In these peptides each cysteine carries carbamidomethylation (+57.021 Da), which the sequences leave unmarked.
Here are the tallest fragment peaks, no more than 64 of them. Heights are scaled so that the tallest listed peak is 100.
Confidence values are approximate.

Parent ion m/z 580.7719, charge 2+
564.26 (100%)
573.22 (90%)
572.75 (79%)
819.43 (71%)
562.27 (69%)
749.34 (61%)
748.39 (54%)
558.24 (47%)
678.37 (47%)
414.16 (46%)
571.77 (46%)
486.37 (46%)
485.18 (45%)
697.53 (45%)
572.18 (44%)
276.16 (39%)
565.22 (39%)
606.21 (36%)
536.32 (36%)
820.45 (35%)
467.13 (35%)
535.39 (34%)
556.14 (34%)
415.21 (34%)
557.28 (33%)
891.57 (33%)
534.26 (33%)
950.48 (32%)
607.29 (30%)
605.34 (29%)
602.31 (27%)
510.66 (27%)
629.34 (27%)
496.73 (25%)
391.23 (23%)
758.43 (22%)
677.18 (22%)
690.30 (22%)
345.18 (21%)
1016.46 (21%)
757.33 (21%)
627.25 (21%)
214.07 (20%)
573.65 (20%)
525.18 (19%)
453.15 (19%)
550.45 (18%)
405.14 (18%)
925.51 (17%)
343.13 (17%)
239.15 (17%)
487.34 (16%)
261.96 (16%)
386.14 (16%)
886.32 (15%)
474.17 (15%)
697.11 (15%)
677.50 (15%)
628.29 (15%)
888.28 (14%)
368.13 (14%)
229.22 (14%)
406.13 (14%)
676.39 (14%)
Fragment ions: 414.16 b5; 571.77 precursor-H2O^2; 485.18 b6; 276.16 y2; 556.14 b7; 534.26 y4; 605.34 y5; 627.25 b8; 405.14 y3; 343.13 b4; 386.14 a5; 676.39 y6
Match: AAEAAAAAEEEK (99%)
Calculated monoisotopic mass: 1159.5357 Da
Mass error: -5.6 ppm
Explained intensity: 18%
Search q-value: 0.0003
From protein: Uncharacterized protein (AB1Y20_011806, A0AB34IKG8)
Order not shown by the fragments: A1-A4, E11-K12

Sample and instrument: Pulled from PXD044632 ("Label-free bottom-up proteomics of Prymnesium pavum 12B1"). In terms of species, the sample is from Prymnesium parvum. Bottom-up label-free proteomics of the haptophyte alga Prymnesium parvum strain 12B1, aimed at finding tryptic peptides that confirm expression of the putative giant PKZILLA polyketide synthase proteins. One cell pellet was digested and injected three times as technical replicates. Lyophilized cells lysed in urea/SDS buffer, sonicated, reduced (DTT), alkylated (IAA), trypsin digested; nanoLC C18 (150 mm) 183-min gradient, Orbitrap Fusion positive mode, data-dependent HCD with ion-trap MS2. Conditions of this sample: strain: 12B1; material: lyophilized cell pellet; extract: tryptic peptides (urea/SDS lysate). Proteins were digested with trypsin. MS/MS on Orbitrap Fusion, fragmentation by CID. MS2 resolution: low (0.5 m/z tolerance).